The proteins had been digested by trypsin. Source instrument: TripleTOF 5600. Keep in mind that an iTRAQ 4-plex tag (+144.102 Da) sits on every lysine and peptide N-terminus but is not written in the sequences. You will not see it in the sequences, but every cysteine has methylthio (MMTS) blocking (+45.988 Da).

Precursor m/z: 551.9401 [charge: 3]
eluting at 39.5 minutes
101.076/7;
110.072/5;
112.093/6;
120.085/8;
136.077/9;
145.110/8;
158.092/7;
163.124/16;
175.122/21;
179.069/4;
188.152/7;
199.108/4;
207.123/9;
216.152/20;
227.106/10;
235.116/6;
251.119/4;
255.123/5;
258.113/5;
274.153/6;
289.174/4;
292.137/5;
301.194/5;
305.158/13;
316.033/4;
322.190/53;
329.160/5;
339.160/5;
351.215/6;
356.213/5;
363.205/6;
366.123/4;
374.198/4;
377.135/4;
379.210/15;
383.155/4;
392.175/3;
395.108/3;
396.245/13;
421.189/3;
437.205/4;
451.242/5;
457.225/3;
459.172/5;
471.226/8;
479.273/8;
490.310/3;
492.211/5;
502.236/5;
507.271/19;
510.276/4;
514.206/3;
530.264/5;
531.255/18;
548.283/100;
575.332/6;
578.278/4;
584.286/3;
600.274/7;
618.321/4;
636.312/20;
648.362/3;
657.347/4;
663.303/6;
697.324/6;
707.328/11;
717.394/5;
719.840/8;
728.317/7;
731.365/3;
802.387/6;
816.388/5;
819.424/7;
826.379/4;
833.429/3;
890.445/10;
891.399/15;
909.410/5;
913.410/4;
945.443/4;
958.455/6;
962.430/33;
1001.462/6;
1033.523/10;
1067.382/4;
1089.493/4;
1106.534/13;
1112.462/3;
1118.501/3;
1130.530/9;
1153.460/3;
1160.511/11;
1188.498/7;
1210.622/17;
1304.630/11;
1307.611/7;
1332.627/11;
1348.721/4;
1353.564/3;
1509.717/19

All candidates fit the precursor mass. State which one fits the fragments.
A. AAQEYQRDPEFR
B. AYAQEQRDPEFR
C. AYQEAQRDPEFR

AYQEAQRDPEFR, labeled C. The matched b and y ions number 8 for A, 9 for B and 11 for C.

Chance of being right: 99%
Fragment matches: 175.122 -> y1, 322.190 -> y2, 548.283 -> y4, 663.303 -> y5, 819.424 -> y6, 719.840 -> y11²⁺, 379.210 -> b2, 507.271 -> b3, 636.312 -> b4, 1106.534 -> b8, 1332.627 -> b10, 158.092 -> y1-NH3, 305.158 -> y2-NH3, 530.264 -> y4-H2O, 531.255 -> y4-NH3, 802.387 -> y6-NH3, 1001.462 -> y8-NH3, 1130.530 -> y9-NH3, 1089.493 -> b8-NH3, 188.152 -> a1, 351.215 -> a2, 479.273 -> a3, 1304.630 -> a10, 492.211 -> int. YQEA, 136.077 -> immonium Y, 145.110 -> tag ion